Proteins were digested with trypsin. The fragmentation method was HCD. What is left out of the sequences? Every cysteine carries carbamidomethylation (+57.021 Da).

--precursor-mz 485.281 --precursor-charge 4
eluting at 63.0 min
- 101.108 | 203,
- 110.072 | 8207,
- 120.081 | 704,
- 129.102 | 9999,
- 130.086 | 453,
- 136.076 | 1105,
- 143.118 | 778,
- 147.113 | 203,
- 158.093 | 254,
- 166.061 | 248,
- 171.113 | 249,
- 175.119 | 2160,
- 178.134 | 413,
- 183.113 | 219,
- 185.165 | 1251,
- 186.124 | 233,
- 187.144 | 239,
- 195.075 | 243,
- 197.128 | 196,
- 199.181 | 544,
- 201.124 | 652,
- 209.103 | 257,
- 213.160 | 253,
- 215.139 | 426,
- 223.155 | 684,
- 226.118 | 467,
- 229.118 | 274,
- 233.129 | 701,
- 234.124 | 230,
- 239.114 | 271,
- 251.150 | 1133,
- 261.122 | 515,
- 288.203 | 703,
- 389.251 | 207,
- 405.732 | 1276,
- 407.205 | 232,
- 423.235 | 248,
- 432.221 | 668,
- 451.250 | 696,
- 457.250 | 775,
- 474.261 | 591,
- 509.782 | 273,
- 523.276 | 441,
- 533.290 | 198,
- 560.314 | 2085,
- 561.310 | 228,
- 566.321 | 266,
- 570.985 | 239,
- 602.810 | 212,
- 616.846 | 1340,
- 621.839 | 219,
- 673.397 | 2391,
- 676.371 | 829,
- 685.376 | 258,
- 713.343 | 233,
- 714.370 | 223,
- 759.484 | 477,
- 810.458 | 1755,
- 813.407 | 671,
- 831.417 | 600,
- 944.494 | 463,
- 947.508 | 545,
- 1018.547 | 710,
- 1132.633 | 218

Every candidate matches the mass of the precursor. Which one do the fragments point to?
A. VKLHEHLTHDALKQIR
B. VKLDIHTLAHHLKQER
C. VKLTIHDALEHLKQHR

VKLDIHTLAHHLKQER, choice B. Matching b and y ions: 4 for A, 16 for B and 6 for C.

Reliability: 99%
Assigned peaks: 101.108 (K immonium), 110.072 (H immonium), 158.093 (y1-17), 175.119 (y1), 187.144 (int(TL-28)), 197.128 (int(TL-18)), 201.124 (int(LD-28)), 209.103 (int(AH)), 215.139 (int(TL)), 223.155 (int(IH-28)), 229.118 (int(LD)), 239.114 (int(HT)), 251.150 (int(IH)), 405.732 (y6^2), 423.235 (int(HTLA)), 432.221 (y3), 457.250 (y11^3), 474.261 (y7^2), 509.782 (y8^2), 533.290 (y13^3), 560.314 (y4), 566.321 (y9^2), 570.985 (y14^3), 616.846 (y10^2), 673.397 (y5), 676.371 (y11-18^2), 685.376 (y11^2), 810.458 (y6), 947.508 (y7), 1018.547 (y8)